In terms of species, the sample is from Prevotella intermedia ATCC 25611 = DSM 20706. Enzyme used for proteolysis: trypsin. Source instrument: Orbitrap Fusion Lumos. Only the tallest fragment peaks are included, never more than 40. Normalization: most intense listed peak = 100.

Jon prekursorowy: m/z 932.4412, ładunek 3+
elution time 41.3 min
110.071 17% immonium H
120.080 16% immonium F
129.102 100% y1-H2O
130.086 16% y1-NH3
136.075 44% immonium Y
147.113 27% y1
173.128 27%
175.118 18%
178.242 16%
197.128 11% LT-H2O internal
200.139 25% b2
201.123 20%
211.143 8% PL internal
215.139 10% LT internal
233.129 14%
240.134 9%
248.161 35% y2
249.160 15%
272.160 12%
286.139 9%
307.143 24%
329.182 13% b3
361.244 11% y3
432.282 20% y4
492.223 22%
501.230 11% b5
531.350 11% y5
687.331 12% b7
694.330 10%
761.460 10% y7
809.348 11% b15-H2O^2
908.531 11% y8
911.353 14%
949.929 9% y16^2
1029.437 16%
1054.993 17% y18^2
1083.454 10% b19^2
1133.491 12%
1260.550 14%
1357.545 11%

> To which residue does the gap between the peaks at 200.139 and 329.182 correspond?
The spacing comes out at 129.043. That corresponds to glutamate (E), residue mass 129.043.

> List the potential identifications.
AKEGDVSPLYEC[+57.0215]GDNDHFMVVALTK
Probability correct: 99%

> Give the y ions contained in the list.
y1, y2, y3, y4, y5, y7, y8, y16 and y18.

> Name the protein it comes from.
Peptidylprolyl isomerase (CTM58_10190, A0A2M8TQB0), residues 539 to 563; it is shared, with other genes numbering 10.

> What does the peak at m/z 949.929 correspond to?
That peak, m/z 949.929, is y16^2: the last 16 residues (YECGDNDHFMVVALTK), charge 2+.